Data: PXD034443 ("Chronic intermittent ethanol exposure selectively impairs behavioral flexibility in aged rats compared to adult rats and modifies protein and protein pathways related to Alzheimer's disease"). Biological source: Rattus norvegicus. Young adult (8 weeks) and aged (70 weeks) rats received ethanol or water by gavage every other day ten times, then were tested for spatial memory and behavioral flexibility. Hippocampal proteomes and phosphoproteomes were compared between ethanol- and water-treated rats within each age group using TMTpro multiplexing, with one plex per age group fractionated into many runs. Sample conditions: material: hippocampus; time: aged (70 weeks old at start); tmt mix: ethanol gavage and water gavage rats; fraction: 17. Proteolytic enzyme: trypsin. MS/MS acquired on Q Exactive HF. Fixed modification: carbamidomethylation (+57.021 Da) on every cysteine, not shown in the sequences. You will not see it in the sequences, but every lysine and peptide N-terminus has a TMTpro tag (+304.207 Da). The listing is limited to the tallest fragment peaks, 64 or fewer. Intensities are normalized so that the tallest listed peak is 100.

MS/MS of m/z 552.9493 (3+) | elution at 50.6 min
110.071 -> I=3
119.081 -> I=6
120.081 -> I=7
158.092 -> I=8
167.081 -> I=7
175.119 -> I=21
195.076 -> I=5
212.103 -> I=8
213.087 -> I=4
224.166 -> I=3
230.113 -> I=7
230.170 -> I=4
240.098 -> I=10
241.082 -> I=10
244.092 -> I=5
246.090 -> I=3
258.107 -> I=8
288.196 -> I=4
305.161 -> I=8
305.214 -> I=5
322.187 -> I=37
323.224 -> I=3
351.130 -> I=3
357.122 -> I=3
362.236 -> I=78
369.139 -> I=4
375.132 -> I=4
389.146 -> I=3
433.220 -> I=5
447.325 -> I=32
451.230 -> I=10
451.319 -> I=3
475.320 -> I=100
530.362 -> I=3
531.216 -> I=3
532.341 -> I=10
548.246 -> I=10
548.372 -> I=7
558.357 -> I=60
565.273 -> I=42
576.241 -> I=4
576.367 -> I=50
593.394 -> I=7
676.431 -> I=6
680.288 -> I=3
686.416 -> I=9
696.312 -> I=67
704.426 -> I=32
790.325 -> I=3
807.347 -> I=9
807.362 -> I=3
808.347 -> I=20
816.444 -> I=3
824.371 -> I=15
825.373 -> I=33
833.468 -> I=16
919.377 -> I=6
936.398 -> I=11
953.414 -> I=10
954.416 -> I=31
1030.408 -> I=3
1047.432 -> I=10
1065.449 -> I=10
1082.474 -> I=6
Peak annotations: 120.08 is F immonium, 158.09 is y1-NH3, 175.12 is y1, 212.10 is int TQ-H2O, 230.11 is int TQ, 240.10 is int QE-H2O, 244.09 is int NE, 246.09 is int MN, 258.11 is int QE, 305.16 is y2-NH3, 305.21 is whole tag, 322.19 is y2, 357.12 is int MNE-H2O, 362.24 is b1, 375.13 is int MNE, 389.15 is int EQM, 433.22 is y3-H2O, 447.33 is a2, 451.23 is y3, 475.32 is b2, 548.25 is y4-NH3, 548.37 is a3, 558.36 is b3-H2O, 565.27 is y4, 576.37 is b3, 676.43 is a4, 686.42 is b4-H2O, 696.31 is y5, 704.43 is b4, 807.35 is y6-NH3, 816.44 is b5-NH3, 824.37 is y6, 833.47 is b5, 953.41 is y7
Possible identities:
* GITQEQMNEFR [99%]
Molecular formula: C64[13C]7H114N18[15N]2O23S
Intensity explained: 76%
Backbone bonds with an ion: 10 of 10
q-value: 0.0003
Source protein: Actinin alpha 2 (Actn2, A0A8I6ARF4)
Location: 823-833
Species: Rattus norvegicus
Observed mass: 1655.826 Da
Order not fixed by the main ion series: none